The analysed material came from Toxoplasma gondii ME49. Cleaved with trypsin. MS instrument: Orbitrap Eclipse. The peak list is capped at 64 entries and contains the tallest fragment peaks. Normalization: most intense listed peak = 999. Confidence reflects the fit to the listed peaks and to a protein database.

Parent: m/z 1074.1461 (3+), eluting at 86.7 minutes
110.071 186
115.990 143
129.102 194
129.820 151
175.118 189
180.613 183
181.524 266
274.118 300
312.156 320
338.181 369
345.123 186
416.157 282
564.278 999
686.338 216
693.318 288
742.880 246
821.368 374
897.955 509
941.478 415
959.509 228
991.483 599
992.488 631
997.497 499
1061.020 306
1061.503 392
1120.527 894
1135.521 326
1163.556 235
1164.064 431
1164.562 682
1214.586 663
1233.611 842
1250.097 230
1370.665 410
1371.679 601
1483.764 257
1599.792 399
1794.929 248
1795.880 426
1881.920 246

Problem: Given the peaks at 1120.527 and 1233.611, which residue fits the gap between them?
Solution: The gap equals 113.084 and corresponds to leucine or isoleucine (L/I), which has a residue mass of 113.084.

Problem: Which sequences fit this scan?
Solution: DWGGM(+15.99)C(+57.02)ATGMQQSPVDLHIEGLQEPEYR, 0.90; DWGGMC(+57.02)ATGM(+15.99)QQSPVDLHIEGLQEPEYR, 0.10

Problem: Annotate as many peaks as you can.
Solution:
- y1, 175.118
- y2, 338.181
- y4, 564.278
- y5, 693.318
- y6, 821.368
- y8, 991.483
- y9, 1120.527
- y10, 1233.611
- y11, 1370.665
- y12, 1483.764
- y15, 1794.929
- y15++, 897.955
- y16, 1881.920
- y16++, 941.478
- y20++, 1163.556
- b4, 416.157
- y18-NH3++, 1061.020
- a2, 274.118
- internal PVD, 312.156
- imm H, 110.071
- y8 isotope, 992.488
- y20++ isotope, 1164.064
- y20++ 2nd isotope, 1164.562
- y11 isotope, 1371.679

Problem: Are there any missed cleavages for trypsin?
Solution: Count: 0.

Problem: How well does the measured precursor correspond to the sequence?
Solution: The calculated value is m/z 1074.1426, and the resulting error is +3.3 ppm.